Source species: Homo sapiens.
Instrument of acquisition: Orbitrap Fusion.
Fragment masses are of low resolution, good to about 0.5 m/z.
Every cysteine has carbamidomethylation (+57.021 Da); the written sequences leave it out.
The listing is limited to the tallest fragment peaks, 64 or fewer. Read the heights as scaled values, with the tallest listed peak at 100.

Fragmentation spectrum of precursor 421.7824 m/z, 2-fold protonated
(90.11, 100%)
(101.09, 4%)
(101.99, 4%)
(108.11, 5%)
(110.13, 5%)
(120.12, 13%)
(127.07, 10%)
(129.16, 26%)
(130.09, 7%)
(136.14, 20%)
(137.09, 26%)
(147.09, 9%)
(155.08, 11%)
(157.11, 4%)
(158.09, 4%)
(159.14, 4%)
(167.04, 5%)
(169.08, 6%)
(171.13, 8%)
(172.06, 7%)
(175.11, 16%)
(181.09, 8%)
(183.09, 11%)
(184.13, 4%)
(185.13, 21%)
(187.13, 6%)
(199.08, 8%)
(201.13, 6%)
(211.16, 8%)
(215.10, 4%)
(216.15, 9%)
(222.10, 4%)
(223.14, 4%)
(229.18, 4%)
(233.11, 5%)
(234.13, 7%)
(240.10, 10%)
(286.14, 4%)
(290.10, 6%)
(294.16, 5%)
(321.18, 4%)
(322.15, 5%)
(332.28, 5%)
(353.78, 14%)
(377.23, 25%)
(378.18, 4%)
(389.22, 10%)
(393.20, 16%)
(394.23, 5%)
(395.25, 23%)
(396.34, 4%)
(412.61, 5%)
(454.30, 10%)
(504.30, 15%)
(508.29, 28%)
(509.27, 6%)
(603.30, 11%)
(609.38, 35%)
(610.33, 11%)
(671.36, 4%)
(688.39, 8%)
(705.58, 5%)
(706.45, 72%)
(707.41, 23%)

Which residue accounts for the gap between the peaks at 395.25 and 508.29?
Peak-to-peak difference 113.04; matches leucine or isoleucine (L/I), residue mass 113.08.

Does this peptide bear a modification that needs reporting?
Yes, as follows: a heavy SILAC label on K1 and a heavy SILAC label on R7.

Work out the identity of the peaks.
m/z 706.45: y6
m/z 609.38: y5
m/z 508.29: y4
m/z 377.23: y3-H2O
m/z 707.41: y6 iso1
m/z 395.25: y3
m/z 185.13: y1
m/z 353.78: y6++
m/z 610.33: y5 iso1
m/z 216.15: b2-H2O
m/z 688.39: y6-H2O
m/z 234.13: b2
m/z 509.27: y4 iso1
m/z 396.34: y3 iso1

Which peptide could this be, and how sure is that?
- K[Label:13C(6)15N(2)]PTLPLR[Label:13C(6)15N(4)] (99%)

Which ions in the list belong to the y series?
y1, y3, y4, y5 and y6.